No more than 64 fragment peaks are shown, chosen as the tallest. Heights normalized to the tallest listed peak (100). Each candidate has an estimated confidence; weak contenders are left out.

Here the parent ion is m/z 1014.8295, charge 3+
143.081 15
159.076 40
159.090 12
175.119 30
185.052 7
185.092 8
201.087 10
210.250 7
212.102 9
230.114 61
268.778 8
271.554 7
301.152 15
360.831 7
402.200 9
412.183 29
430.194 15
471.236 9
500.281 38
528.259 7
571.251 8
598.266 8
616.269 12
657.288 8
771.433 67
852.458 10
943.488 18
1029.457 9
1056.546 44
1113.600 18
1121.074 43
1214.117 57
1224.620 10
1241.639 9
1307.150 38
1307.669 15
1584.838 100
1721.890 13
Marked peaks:
ion	m/z
int AA	143.081
b2	159.076
W immonium	159.090
y1	175.119
int AE	201.087
b3-H2O	212.102
b3	230.114
b4	301.152
a5	402.200
b5-H2O	412.183
b5	430.194
int SFVH	471.236
y4	500.281
b6-H2O	598.266
b6	616.269
y7	771.433
y16-H2O^2+	852.458
y9	943.488
y20^2+	1056.546
y11	1113.600
y21^2+	1121.074
y22^2+	1214.117
y12-NH3	1224.620
y12	1241.639
y23^2+	1307.150
y15	1584.838
y16	1721.890
Leading candidate: SAAAEWWEGSFVHPFVQGIGDGTLPIDR
Posterior probability: 0.99
Mods: none; Precursor mass error: -0.2 ppm; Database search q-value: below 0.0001; From protein: Aminopyrimidine aminohydrolase (tenA, P25052); Protein's organism: Bacillus subtilis; Measured neutral mass: 3041.467 Da; Residues the ladder does not order: S1-A2, G9-V12, P14-V16, G18-I19, G20-D21, G22-L24, P25-D27

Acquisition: The study covers Escherichia coli and Bacillus subtilis subsp. subtilis 6051-HGW. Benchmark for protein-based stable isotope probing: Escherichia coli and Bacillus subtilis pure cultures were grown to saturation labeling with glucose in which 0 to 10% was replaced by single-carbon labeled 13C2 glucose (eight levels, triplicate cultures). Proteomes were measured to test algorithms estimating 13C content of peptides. Recorded for this sample: strain: ATCC 6051; material: cells; medium: Bacillus minimal medium with glucose; treatment: glucose-2-13C labeling; dose: 0% 13C2 glucose (natural abundance). The digesting enzyme was trypsin. Acquired on Q Exactive Plus with HCD.